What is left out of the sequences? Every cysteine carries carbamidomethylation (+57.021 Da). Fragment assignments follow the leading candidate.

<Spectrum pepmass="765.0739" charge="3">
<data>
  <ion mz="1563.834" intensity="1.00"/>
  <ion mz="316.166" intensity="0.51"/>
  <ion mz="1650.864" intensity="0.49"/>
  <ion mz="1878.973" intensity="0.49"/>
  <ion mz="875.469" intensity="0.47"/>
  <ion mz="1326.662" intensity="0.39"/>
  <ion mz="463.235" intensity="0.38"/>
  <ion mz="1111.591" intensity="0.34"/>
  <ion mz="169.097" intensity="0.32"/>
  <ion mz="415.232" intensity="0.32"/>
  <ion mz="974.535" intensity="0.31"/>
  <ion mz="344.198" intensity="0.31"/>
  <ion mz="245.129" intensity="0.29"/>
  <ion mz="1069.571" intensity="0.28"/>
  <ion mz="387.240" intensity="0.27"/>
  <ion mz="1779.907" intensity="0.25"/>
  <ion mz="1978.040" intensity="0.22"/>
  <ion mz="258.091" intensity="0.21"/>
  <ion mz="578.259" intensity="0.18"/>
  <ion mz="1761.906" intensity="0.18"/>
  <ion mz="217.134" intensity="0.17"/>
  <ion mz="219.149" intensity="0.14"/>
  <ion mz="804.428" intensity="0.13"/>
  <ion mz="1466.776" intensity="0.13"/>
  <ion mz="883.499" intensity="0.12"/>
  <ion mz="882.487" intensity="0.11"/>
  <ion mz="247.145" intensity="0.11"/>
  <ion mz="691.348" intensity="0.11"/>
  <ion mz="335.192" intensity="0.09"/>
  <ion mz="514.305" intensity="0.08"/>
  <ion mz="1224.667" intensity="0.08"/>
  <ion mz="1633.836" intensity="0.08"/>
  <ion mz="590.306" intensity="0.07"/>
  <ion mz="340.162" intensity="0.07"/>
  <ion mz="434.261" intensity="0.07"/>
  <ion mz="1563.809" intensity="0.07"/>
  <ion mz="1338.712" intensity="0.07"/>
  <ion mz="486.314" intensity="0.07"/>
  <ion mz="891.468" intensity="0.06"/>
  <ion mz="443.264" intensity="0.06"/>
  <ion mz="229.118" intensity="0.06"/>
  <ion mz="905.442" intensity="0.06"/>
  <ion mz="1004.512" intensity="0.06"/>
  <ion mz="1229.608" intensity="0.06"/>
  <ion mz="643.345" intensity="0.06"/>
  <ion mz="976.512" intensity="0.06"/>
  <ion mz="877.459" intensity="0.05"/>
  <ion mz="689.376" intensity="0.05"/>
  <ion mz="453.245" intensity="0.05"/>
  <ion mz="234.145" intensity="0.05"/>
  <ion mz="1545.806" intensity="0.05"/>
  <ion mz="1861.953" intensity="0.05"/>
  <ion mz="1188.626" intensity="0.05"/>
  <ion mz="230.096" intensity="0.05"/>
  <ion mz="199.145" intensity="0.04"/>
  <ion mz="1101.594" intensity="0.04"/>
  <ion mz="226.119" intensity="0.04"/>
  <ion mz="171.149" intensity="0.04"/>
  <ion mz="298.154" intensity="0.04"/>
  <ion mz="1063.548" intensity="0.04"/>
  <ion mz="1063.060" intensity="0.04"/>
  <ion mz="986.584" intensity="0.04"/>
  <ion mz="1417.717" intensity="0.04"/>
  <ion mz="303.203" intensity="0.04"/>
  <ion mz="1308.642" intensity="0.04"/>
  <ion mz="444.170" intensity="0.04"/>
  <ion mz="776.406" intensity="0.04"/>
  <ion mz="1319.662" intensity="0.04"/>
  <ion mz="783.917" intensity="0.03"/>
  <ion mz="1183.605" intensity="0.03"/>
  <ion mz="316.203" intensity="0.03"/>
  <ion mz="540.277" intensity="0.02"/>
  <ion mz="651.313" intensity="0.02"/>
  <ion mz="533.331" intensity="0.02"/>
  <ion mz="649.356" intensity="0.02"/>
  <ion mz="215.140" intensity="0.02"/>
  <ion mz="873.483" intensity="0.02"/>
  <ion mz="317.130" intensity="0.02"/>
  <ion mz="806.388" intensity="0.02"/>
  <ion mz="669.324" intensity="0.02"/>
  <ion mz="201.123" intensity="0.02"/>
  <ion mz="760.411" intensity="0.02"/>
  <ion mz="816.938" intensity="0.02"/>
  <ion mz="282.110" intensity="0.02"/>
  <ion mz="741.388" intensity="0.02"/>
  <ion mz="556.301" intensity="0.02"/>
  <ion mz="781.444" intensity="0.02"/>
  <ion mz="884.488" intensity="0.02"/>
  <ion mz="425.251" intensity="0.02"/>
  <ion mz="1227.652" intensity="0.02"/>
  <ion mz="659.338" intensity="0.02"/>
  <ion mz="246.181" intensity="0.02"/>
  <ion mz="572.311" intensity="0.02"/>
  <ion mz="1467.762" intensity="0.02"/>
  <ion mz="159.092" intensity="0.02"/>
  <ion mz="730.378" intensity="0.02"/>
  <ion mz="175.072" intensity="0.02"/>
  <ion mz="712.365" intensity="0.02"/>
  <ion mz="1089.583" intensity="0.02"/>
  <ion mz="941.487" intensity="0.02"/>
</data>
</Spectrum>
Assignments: y2 (246.18), y3 (303.20), y4 (463.24), y5 (578.26), y6 (691.35), y7 (804.43), y8 (875.47), y9 (974.54), y10 (1111.59), y10²⁺ (556.30), y11 (1224.67), y12 (1338.71), y14 (1466.78), y15 (1563.83), y16 (1650.86), y17 (1779.91), y18 (1878.97), y19 (1978.04), y20²⁺ (1063.06), y21³⁺ (741.39), b2 (169.10), b3 (316.17), b4 (415.23), b5 (514.31), b6 (643.35), b7 (730.38), b13 (1319.66), y15-H2O (1545.81), y16-NH3 (1633.84), y16-H2O²⁺ (816.94), y17-H2O (1761.91), y18-NH3 (1861.95), b3-H2O (298.15), b7-H2O (712.37), a4 (387.24), internal VV-CO (171.15), internal VV (199.15), internal VE-CO (201.12), internal PF-CO (217.13), internal FV-CO (219.15), internal PGA (226.12), internal VE (229.12), internal PF (245.13), internal FV (247.15), internal CGV (317.13), internal PGAN (340.16), internal PFV (344.20), internal PFVV (443.26), internal PGANL (453.25), internal PFVVE (572.31), internal PGANLH (590.31), internal PFVVES (659.34)
Proposed peptides: {"APFVVESPGANLHVALIDCGVK": "99%"}
Chemical formula: C103H165N27O30S
Explained intensity: 76%
Cleavages seen: 19 of 21
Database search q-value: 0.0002
Organism: Verticillium dahliae
Order taken from the database: G9-A10, V21-K22

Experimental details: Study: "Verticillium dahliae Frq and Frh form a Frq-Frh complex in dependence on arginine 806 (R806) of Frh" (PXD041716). Species of origin: Verticillium dahliae JR2. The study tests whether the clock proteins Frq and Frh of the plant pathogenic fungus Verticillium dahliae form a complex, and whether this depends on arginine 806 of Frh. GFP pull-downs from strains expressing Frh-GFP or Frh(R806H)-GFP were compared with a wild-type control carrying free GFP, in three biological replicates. Proteins were subjected to digestion with trypsin. Spectra from Q Exactive HF. The peak lists were processed by MaxQuant, which moves fragments of known charge to their 1+ m/z.